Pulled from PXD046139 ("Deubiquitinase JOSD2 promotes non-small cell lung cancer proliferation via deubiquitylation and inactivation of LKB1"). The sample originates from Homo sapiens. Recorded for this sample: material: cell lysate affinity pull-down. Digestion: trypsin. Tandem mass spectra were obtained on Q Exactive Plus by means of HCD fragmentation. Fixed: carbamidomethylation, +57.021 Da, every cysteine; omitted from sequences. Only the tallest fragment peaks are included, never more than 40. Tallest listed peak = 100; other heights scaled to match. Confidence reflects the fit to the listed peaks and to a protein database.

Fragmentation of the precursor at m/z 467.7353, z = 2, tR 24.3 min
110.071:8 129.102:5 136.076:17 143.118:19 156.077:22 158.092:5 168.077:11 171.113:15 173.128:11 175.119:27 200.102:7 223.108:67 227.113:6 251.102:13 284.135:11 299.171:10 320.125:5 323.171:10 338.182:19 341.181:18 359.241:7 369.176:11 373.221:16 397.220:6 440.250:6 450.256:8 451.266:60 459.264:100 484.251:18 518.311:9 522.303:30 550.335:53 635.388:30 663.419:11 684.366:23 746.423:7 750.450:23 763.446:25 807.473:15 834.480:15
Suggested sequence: SYSISIGAH (99%)
Formula: C41H63N11O14; Explained intensity: 27%; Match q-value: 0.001; Protein match: Insulin receptor substrate 4 (IRS4, O14654); Position in protein: 342-350; Cleavage: one end was not made by the enzyme; Order taken from the database: S1-Y2
Fragment ions:
110.071 8 imm(H)
129.102 5 ?
136.076 17 imm(Y)
143.118 19 ?
156.077 22 y1
158.092 5 ?
168.077 11 ?
171.113 15 ?
173.128 11 ?
175.119 27 ?
200.102 7 ?
223.108 67 a2
227.113 6 y2
251.102 13 b2
284.135 11 y3
299.171 10 y6^2
320.125 5 b3-H2O
323.171 10 ?
338.182 19 ?
341.181 18 ?
359.241 7 ?
369.176 11 ?
373.221 16 ?
397.220 6 y4
440.250 6 ?
450.256 8 ?
451.266 60 ?
459.264 100 ?
484.251 18 y5
518.311 9 ?
522.303 30 ?
550.335 53 ?
635.388 30 ?
663.419 11 ?
684.366 23 y7
746.423 7 ?
750.450 23 ?
763.446 25 ?
807.473 15 ?
834.480 15 ?